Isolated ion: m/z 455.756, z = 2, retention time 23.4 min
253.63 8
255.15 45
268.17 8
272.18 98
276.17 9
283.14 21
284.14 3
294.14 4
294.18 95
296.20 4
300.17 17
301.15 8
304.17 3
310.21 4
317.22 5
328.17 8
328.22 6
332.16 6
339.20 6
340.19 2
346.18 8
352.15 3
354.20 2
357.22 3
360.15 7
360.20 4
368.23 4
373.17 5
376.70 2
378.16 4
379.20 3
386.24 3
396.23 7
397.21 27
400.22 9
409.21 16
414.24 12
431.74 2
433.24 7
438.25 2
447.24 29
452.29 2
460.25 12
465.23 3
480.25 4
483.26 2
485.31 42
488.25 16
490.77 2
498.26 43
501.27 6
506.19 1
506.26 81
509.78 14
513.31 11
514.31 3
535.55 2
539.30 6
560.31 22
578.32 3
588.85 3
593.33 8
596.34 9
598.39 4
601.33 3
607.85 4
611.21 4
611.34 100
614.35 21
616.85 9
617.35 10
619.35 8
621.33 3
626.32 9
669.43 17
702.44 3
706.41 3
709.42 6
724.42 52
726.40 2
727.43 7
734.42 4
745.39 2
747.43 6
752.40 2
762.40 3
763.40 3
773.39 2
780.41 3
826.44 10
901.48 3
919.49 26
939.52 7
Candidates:
#1 WIITYSK | firm
Formula: C45H67N9O11; Monoisotopic mass: 909.4960 Da; Protein match: Small ribosomal subunit protein uS7 (rpsG, Q1D778); Location: 103-109; Organism: Myxococcus xanthus
Matched peaks: 397.21: y3 +YSK; 498.26: y4 +T; 611.34: y5 +I; 724.42: y6 +I; 300.17: b2 +WI; 379.20: y3-H2O; 480.25: y4-H2O; 593.33: y5-H2O; 706.41: y6-H2O; 354.20: y6-NH3 2+; 272.18: a2; 447.24: p-NH3 2+; 310.21: int. IIT-H2O; 328.22: int. IIT; 352.15: int. TYS; 465.23: int. ITYS

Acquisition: In terms of species, the sample is from Myxococcus xanthus DK 1622. Conditions of this sample: strain: DK1622 background; material: cells. Proteins were cut into peptides with trypsin. Measured on Orbitrap Exploris 480 (HCD).